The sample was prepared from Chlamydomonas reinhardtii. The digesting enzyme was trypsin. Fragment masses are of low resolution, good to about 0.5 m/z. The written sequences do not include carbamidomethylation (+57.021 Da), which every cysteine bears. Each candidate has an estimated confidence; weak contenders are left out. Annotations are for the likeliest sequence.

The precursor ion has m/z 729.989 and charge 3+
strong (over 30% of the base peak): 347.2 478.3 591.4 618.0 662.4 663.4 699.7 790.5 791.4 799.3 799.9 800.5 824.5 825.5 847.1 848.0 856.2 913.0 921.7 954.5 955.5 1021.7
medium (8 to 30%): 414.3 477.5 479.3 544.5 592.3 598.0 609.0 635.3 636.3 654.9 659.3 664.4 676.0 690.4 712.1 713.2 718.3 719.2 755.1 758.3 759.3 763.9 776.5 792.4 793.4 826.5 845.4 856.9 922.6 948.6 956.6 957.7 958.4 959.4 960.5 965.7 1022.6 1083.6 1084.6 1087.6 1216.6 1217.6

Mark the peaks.
y(3)+: 347.2
y(4)+: 478.3
y(4)+ isotope: 479.3
b(9)-H2O++: 544.5
y(5)+: 591.4
y(5)+ isotope: 592.3
y(10)-H2O++: 598.0
b(10)-H2O++: 609.0
b(10)++: 618.0
y(6)+: 662.4
b(11)-H2O++: 690.4
b(11)++: 699.7
b(6)-H2O+: 758.3
b(13)-H2O++: 790.5
y(7)+: 791.4
y(7)+ isotope: 792.4
b(13)++: 799.3
b(7)-H2O+: 845.4
b(14)-H2O++: 847.1
b(14)++: 856.2
b(15)++: 921.7
y(8)+: 954.5
b(8)-H2O+: 958.4
y(16)++: 965.7
b(17)++: 1021.7
y(9)+: 1083.6
y(9)+ isotope: 1084.6
b(10)-H2O+: 1216.6
b(10)-H2O+ isotope: 1217.6

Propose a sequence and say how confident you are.
* EEEKEMSLEEYEALMAEK | confident

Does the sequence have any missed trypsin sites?
Number missed: 1, directly after K4.

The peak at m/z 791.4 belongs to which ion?
At m/z 791.4 the ion is y(7)+, which denotes the last 7 residues (EALMAEK), charge 1+.

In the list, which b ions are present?
b10, b11, b13, b14, b15 and b17.

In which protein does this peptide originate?
Hyaluronan/mRNA-binding protein domain-containing protein (CHLRE_09g393358v5, A8J087), residues 192 to 209.